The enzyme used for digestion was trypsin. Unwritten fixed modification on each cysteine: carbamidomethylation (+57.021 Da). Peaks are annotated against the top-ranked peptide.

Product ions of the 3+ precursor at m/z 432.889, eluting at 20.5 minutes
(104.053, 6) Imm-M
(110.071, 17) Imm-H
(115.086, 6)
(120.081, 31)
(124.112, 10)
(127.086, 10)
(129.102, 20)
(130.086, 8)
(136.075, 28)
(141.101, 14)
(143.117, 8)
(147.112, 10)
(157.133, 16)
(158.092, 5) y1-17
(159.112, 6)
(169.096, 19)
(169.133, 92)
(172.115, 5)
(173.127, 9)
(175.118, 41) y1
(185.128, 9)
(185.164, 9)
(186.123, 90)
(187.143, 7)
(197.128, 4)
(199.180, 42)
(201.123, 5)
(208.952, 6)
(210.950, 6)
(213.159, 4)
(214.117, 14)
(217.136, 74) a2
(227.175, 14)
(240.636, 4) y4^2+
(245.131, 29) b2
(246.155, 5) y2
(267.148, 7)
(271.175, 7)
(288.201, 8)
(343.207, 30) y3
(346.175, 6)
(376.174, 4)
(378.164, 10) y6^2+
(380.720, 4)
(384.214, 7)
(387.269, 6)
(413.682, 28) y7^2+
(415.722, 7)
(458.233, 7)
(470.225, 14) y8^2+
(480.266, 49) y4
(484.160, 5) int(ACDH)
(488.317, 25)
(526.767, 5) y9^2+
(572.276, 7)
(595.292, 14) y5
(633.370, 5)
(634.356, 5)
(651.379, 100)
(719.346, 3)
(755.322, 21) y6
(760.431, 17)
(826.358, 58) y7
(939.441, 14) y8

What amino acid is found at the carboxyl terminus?
The residue is arginine (R).

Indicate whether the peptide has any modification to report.
No, none to report.

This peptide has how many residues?
11 residues long.

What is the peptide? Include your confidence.
1) LMIIACDHPAR: 99%

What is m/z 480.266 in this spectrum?
The signal at m/z 480.266 is annotated y4: the last 4 residues (HPAR), charge 1+.

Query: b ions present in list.
b2.

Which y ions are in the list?
y1, y2, y3, y4, y5, y6, y7, y8 and y9.

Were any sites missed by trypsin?
Missed sites: 0.